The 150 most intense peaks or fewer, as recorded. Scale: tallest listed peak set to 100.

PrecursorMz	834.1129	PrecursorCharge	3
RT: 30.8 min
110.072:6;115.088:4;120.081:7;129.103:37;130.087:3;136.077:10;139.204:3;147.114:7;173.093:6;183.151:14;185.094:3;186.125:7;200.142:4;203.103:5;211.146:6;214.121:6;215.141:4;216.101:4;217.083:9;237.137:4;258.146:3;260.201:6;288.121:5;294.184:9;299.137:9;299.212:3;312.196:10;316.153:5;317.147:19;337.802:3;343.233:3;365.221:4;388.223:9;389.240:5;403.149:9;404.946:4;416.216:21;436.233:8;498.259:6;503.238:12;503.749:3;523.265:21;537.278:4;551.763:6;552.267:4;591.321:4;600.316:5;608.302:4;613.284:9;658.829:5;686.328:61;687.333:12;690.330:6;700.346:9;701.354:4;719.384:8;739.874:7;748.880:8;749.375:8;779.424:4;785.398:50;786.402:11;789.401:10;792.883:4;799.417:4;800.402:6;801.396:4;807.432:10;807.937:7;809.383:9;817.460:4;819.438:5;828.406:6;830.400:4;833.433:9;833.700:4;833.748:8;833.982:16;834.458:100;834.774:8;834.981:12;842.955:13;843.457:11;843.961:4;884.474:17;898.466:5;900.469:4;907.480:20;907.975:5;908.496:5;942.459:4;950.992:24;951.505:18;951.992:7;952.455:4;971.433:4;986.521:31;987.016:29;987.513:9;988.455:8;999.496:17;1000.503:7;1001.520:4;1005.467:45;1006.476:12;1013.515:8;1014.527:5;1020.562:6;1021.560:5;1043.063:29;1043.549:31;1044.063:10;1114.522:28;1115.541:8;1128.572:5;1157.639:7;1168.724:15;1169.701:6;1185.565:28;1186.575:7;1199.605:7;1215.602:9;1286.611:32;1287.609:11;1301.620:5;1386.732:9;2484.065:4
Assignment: TTNVIASEAGGITQHIGAYQVEIK
Certainty: 99%
PTMs: none
Precursor error: +8.0 ppm
Bonds covered: 16 of 23
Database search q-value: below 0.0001
Observed mass: 2499.317 Da
Stretches of unproven order: S7-E8, G10-I12, G17-A18, Y19-V21
Marked peaks: 110.072 imm H, 129.103 y1-18, 130.087 y1-17, 136.077 imm Y, 147.114 y1, 185.094 b2-18, 203.103 b2, 260.201 y2, 288.121 internal ASE, 299.137 b3-18, 317.147 b3, 388.223 a4, 389.240 y3, 416.216 b4, 436.233 internal QHIG, 779.424 y6, 807.432 y15^2, 807.937 y15^2 13C, 842.955 y16^2, 843.457 y16^2 13C, 843.961 y16^2 13C2, 898.466 y17-18^2, 907.480 y8, 950.992 y18^2, 986.521 y19^2, 987.016 y19^2 13C, 987.513 y19^2 13C2, 1020.562 y9, 1021.560 y9 13C, 1043.063 y20^2, 1157.639 y10, 1215.602 b13, 1386.732 y12

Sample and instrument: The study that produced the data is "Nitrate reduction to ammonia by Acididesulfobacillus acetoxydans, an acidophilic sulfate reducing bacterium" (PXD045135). This sample is of Acididesulfobacillus acetoxydans origin. Sample conditions: strain: DSM 29876; material: cells; medium: anoxic basal medium with glycerol and yeast extract; time: mid-exponential phase; treatment: nitrate as electron acceptor (20 mM nitrate). The digest was prepared with trypsin. Measured on Orbitrap Exploris 480 (HCD).